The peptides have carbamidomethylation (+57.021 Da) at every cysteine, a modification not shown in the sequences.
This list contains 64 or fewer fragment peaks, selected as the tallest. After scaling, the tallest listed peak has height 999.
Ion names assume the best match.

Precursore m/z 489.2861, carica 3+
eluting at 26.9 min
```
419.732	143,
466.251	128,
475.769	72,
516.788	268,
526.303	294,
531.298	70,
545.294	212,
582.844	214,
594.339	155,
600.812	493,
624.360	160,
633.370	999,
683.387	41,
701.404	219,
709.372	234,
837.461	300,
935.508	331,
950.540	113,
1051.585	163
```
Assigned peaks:
466.251 y4
594.339 y5 +K
709.372 y6 +D
837.461 y7 +K
950.540 y8 +L
475.769 y8++
1051.585 y9 +T
526.303 y9++
582.844 y10++ +L
633.370 y11++ +T
624.360 y11-H2O++
Putative peptide: TVTLTLKDKGFSR [99%]
Calculated mass: 1464.8300 Da
Mass error: +4.4 ppm
Explained intensity: 61%
Bonds covered: 8 of 12
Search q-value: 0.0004
Measured neutral mass: 1464.836 Da
Residues whose order the peaks leave open: T1-V2, G10-R13

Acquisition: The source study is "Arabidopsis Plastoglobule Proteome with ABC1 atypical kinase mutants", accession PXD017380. The sample was sourced from Arabidopsis thaliana. The sample: strain: Col-0; time: 2.5 weeks growth; medium: soil, 16 hour photoperiod. Digestion enzyme: trypsin. Spectra from Q Exactive.